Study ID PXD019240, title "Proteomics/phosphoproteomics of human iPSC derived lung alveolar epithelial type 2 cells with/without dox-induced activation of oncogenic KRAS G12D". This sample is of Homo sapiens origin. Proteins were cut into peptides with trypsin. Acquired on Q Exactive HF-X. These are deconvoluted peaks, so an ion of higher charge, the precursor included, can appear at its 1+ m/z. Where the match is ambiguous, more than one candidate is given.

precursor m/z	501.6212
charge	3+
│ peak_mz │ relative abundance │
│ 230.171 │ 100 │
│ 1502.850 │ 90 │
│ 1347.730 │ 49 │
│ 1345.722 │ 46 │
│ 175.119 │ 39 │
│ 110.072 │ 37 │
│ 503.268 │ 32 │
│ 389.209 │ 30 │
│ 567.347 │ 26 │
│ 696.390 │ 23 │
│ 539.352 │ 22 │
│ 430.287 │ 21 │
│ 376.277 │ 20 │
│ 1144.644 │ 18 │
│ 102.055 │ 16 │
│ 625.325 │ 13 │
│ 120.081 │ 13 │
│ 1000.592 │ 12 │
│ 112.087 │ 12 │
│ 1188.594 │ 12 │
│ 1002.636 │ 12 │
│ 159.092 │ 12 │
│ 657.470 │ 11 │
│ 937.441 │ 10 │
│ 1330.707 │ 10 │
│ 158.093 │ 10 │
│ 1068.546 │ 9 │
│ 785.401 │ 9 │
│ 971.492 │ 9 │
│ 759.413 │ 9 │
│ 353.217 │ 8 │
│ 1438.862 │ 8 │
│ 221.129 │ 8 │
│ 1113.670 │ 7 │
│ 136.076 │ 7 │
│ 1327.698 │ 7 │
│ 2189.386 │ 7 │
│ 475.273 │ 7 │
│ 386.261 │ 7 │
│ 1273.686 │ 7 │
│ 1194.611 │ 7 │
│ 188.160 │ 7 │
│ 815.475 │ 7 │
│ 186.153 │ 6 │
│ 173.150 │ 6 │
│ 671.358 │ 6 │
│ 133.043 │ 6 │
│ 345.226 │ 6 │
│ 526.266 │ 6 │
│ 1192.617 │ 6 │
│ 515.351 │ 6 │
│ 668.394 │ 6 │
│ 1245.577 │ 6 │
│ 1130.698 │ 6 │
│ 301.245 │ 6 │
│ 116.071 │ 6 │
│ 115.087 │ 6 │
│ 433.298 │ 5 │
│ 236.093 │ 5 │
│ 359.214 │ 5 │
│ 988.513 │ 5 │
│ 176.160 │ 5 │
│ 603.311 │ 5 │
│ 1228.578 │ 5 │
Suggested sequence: [TMT6plex]-EGSPANWK[TMT6plex]R
Confidence: very high
Also possible: -
Modified residues: a TMT 6/10/11-plex tag on the N-terminus and a TMT 6/10/11-plex tag on K8 | Error: +0.7 ppm | Share of listed intensity explained: 41% | Cleavages seen: 5 of 8 | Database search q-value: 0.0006 | Protein match: Actin-like protein 6A (ACTL6A, O96019) | Location: 231-239 | Species: Homo sapiens | Measured neutral mass: 1501.842 Da
Ion assignments:
ion	m/z
imm(E)	102.06
imm(R-NH3)	112.09
y1-NH3+	158.09
imm(W)	159.09
y1+	175.12
cleaved tag	230.17
b1+	359.21
a3+	475.27
b3+	503.27
y2-NH3+	515.35
b5+	671.36
b6+	785.40
y4-NH3+	815.48
y6+	1000.59
y8+	1144.64
prec+	1502.85